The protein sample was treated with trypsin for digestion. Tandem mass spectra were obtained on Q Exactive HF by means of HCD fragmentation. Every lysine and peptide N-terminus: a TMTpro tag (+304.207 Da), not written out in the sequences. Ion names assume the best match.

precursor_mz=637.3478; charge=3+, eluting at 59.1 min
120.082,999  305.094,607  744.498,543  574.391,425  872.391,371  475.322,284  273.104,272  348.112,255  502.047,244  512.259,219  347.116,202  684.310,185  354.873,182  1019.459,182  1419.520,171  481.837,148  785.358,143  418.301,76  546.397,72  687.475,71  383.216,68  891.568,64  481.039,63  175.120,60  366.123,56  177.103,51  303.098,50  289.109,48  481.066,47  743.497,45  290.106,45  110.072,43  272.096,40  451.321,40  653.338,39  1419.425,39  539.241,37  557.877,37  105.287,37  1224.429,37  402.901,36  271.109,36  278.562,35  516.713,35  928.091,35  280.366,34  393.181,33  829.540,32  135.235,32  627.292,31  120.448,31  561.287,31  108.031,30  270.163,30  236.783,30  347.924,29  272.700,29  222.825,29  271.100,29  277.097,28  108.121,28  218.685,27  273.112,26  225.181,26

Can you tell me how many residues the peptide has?
The peptide is 15 residues long.

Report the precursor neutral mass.
1909.022 Da = 3 × (m/z − 1.00728).

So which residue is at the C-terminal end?
Residue: arginine (R).

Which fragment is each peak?
ion	m/z
immonium H	110.07
immonium F	120.08
y1	175.12
y3	383.22
y7 2+	393.18
b1	418.30
b2	475.32
y4	512.26
a3	546.40
b3	574.39
y5	627.29
y6	684.31
b4	687.48
b5	744.50
y7	785.36
y8	872.39
b6	891.57
y9	1019.46

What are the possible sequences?
LGVLGFFSTGDEHAR (firm, 99%)

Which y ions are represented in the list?
y1, y3, y4, y5, y6, y7, y8 and y9.

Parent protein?
Carboxylic ester hydrolase (Ces2g, E9PV38), residues 180 to 194.

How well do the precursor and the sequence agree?
Calculated m/z 637.3412 implies an error of +10.3 ppm.